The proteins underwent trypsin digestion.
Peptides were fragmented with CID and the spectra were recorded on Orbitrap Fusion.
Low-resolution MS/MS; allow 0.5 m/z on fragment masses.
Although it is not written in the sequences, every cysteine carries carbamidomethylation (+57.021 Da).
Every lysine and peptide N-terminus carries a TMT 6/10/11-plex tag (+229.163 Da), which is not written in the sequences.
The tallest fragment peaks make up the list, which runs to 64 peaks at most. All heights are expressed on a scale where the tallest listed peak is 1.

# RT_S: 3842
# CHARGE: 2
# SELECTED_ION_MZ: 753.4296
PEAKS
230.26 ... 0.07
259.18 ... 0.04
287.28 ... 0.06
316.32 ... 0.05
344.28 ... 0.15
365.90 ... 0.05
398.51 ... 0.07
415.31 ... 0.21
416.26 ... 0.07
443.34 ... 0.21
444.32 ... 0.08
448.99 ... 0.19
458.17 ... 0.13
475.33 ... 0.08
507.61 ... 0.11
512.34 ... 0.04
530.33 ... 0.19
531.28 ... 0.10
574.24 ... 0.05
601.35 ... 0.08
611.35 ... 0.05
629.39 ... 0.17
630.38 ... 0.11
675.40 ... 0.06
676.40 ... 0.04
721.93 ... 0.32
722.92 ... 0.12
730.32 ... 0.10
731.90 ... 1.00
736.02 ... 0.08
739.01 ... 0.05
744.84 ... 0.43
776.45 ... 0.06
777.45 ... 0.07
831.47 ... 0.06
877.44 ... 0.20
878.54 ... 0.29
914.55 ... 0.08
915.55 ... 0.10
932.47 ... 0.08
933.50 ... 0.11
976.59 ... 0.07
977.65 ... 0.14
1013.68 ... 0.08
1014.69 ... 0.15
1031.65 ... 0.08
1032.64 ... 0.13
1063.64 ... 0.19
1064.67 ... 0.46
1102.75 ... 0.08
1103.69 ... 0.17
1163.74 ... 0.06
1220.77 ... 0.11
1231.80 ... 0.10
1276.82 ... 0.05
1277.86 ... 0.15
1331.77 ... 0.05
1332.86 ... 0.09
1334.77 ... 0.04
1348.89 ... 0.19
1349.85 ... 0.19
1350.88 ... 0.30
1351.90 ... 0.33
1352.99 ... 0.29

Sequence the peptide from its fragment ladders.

Precursor m/z 753.4296, charge 2+, neutral mass 1504.845 Da.

The y ladder begins at 19.018 (water plus a proton) and is read from the C-terminus:
y? 475.33: +456.31 = possibly K(+229.16) + V
y? 574.24: +98.91 = V
y? 675.40: +101.16 = T
y? 776.45: +101.05 = T
y? 877.44: +100.99 = T
y? 976.59: +99.15 = V
y? 1063.64: +87.05 = S
Last y ion to whole peptide (MH+): 442.21 = possibly G + R, or N + V, after taking off the terminal +229.16

b-ion series, N-terminus onward, starting at 1.007 (a proton):
b1 287.28: +286.27 = G with the terminal +229.16
b2 344.28: +57.00 = G
b3 443.34: +99.06 = V
b4 530.33: +86.99 = S
b5 629.39: +99.06 = V
b6 730.32: +100.93 = T
b7 831.47: +101.15 = T
b8 932.47: +101.00 = T
b9 1031.65: +99.18 = V
b10 1102.75: +71.10 = A
b12 1331.77: +229.02 = possibly D + N, or Q + T
Remaining mass between the last b ion and MH+ - H2O: 156.07 = R

Reading, N- to C-terminus: GGVSVTTTVA[229.02 Da]R (unresolved stretches are given as masses).

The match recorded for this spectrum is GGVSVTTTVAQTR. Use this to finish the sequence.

Gap 229.02 -> QT (229.106)
Calculated mass 1504.841 Da; observed 1504.845 Da.

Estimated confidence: 99%
Fragment assignments:
287.28: b1
316.32: a2
344.28: b2
415.31: a3
443.34: b3
444.32: b3+i
458.17: y4-NH3
475.33: y4
512.34: b4-H2O
530.33: b4
574.24: y5
611.35: b5-H2O
629.39: b5
675.40: y6
730.32: b6
744.84: parent-H2O^2
776.45: y7
831.47: b7
877.44: y8
914.55: b8-H2O
932.47: b8
976.59: y9
1013.68: b9-H2O
1031.65: b9
1063.64: y10
1102.75: b10
1331.77: b12